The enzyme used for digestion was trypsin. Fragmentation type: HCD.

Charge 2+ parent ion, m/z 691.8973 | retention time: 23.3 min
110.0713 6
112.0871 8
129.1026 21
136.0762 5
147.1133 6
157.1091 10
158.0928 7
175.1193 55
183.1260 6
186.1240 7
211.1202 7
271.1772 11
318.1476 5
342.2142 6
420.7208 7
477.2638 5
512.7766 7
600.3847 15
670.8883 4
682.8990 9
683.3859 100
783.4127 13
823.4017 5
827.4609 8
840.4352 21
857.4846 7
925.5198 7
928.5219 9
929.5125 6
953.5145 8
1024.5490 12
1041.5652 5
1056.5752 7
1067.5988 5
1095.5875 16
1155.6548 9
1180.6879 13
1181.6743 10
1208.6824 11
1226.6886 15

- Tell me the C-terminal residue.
  Arginine, i.e. R.

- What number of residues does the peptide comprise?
  Length: 13 residues.

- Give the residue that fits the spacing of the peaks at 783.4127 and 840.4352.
  The residue mass of glycine (G) is 57.0215, which matches the gap of 57.0225.

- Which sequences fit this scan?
  1. RAVQAQEGIAALR (confidence 0.99)

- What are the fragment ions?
  175.12: y1
600.38: y6
857.48: y8
928.52: y9
1056.58: y10
1155.65: y11
1226.69: y12
783.41: b7
840.44: b8
420.72: b8^2
953.51: b9
477.26: b9^2
1024.55: b10
512.78: b10^2
1095.59: b11
1208.68: b12
157.11: y1-H2O
158.09: y1-NH3
271.18: y2-NH3
342.21: y3-NH3
211.12: b2-NH3
823.40: b8-NH3
925.52: a9
1067.60: a11
1180.69: a12
682.90: precursor-H2O^2
683.39: precursor-NH3^2
112.09: R-NH3 immonium

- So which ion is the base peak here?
  The ion observed at m/z 683.3859 is precursor-NH3^2. It represents the whole peptide after loss of ammonia.

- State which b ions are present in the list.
  b7, b8, b9, b10, b11 and b12.

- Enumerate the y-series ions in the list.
  y1, y6, y8, y9, y10, y11 and y12.

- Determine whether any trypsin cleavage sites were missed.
  1, C-terminal to R1.